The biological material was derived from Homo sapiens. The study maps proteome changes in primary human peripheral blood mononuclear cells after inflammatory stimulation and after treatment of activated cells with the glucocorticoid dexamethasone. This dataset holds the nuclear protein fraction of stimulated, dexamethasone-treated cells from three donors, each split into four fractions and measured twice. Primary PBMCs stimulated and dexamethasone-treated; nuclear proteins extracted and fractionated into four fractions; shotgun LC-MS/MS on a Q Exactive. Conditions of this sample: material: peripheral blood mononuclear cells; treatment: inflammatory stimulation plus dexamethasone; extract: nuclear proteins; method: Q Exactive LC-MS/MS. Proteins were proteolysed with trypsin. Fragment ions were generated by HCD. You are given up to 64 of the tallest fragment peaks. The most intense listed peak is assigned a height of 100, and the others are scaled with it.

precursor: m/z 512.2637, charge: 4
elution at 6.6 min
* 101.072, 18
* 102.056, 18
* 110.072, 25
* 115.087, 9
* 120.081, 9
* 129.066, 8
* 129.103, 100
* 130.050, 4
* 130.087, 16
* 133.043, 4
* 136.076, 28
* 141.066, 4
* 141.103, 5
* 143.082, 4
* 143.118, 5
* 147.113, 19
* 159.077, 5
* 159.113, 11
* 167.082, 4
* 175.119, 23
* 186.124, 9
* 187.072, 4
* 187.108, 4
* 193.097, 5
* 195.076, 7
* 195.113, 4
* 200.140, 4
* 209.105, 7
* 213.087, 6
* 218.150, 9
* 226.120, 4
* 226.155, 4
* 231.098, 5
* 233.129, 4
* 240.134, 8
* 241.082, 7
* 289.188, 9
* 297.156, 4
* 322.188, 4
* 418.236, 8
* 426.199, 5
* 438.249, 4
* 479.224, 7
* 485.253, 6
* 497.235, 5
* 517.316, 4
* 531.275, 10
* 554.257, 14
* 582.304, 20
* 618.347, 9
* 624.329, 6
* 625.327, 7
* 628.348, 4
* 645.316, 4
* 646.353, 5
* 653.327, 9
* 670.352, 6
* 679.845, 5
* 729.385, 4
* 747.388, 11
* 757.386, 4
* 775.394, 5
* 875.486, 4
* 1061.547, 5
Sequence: EEGKAGVQSVGEKESLEAAK, 90%
Modifications: none
Formula: C85H144N24O34
Precursor error: -1.0 ppm
Cleavages seen: 9 of 19
Source protein: Zinc finger CCCH domain-containing protein 18 (ZC3H18, Q86VM9)
Protein positions: 165-184
Species: Homo sapiens
Order taken from the database: E1-Q8, S9-V10, G11-E12, S15-L16
What each peak is: 101.072 [immonium Q], 102.056 [a1+], 129.103 [y1-H2O+], 130.087 [y1-NH3+], 147.113 [y1+], 200.140 [y2-H2O+], 218.150 [y2+], 231.098 [a2+], 241.082 [b2-H2O+], 289.188 [y3+], 418.236 [y4+], 426.199 [b4-H2O+], 438.249 [y8++], 497.235 [b5-H2O+], 531.275 [y10++], 554.257 [b6-H2O+], 618.347 [y6+], 624.329 [y12++], 653.327 [b7-H2O+], 679.845 [y13-NH3++], 729.385 [y7-H2O+], 747.388 [y7+], 875.486 [y8+], 1061.547 [y10+]